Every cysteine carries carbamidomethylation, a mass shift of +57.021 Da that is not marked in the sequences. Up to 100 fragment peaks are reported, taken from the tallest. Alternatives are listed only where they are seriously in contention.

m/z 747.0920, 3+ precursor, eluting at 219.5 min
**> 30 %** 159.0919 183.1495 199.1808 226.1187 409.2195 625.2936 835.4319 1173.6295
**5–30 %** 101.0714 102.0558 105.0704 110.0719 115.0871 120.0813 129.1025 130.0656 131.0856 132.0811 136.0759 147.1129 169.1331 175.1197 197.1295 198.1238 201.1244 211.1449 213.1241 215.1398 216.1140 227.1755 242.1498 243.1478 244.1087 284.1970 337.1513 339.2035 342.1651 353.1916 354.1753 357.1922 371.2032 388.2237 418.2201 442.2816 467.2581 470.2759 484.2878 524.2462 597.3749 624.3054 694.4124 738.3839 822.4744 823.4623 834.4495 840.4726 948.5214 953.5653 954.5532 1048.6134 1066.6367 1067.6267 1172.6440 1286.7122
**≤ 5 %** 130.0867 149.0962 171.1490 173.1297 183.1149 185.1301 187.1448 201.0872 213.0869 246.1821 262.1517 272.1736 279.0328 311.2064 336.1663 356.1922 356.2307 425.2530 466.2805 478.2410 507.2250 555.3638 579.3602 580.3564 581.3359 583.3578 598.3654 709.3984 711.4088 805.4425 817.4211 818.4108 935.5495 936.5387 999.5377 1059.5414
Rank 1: LLGWIQNKLPQLPITN[Deamidated]FSR
Probability: 0.99
Close rivals: n/a
Molecular formula: C105H167N27O27
Monoisotopic mass: 2238.2525 Da
Mass error: +0.8 ppm
Source protein: Filamin-A (FLNA, P21333)
Protein's organism: Homo sapiens
Precursor neutral mass: 2238.254 Da
Order not shown by the fragments: Q6-K8, P10-Q11
Assigned peaks: 101.07: imm. Q | 120.08: imm. F | 159.09: imm. W | 175.12: y1 | 183.15: internal LP-CO | 187.14: internal IT-CO | 197.13: internal IT-H2O | 198.12: internal PQ-CO | 199.18: a2 | 211.14: internal LP | 215.14: internal IT | 216.11: internal GW-CO | 226.12: internal PQ | 227.18: b2 | 242.15: internal IQ | 243.15: internal NK | 244.11: internal GW | 262.15: y2 | 284.20: b3 | 339.20: internal LPQ | 356.19: internal IQN | 356.23: internal NKL | 357.19: internal LGW | 371.20: internal QNK | 409.22: y3 | 418.22: y7++ | 442.28: a4 | 470.28: b4 | 484.29: internal IQNK | 507.23: y4-NH3 | 524.25: y4 | 555.36: a5 | 583.36: b5 | 625.29: y5 | 694.41: b12-NH3++ | 709.40: y18+++ | 738.38: y6 | 817.42: y7-H2O | 818.41: y7-NH3 | 835.43: y7 | 935.55: b8-H2O | 936.54: b8-NH3 | 948.52: y8 | 953.57: b8 | 1059.54: y9-NH3 | 1066.64: b9 | 1173.63: y10 | 1286.71: y11

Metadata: This one is from Homo sapiens. Experimental condition: material: peripheral blood mononuclear cells; treatment: inflammatory stimulation; extract: nuclear proteins; method: Q Exactive LC-MS/MS. The enzyme used for digestion was trypsin. Fragmentation was done with HCD.